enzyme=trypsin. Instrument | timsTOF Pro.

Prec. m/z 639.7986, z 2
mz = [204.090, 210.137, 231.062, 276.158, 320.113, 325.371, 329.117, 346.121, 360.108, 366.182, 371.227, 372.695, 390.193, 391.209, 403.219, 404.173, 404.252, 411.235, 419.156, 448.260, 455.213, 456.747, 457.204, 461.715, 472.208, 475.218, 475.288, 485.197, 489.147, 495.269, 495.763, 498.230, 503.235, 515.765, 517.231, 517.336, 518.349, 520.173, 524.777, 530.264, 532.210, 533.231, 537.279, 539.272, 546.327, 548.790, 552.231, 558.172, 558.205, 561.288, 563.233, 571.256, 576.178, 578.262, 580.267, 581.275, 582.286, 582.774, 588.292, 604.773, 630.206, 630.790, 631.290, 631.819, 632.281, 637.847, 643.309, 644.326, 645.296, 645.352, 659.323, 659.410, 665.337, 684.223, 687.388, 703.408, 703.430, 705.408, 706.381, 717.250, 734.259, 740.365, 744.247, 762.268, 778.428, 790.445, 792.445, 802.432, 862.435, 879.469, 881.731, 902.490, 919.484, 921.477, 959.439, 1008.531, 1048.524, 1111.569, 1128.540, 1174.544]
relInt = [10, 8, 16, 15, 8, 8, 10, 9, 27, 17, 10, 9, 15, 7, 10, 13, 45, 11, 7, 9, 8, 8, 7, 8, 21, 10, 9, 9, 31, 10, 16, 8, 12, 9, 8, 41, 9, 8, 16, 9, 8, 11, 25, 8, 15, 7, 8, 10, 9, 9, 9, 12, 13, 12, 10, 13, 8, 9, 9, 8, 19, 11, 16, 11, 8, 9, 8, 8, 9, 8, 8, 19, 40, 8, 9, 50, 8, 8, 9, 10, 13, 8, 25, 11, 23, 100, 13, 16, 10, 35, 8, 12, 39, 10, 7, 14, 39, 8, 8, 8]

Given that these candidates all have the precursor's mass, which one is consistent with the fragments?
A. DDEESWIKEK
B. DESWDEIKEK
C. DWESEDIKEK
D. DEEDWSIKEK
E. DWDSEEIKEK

The answer is A. Number of matched b and y ions: 14 for A, 5 for B, 5 for C, 7 for D and 6 for E.

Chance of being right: 0.99
Assigned peaks: y6 790.445; y5 703.408; y3 404.252; y4 517.336; y7 919.484; y8 1048.524; b4 489.147; b3 360.108; b6-H2O 744.247; y8^2+ 524.777; prec-NH3^2+ 631.290; b2 231.062; y2 276.158; b5 576.178; prec-H2O^2+ 630.790; b6 762.268; internal-IKE 371.227; b5-H2O 558.172; y8-H2O^2+ 515.765; y9^2+ 582.286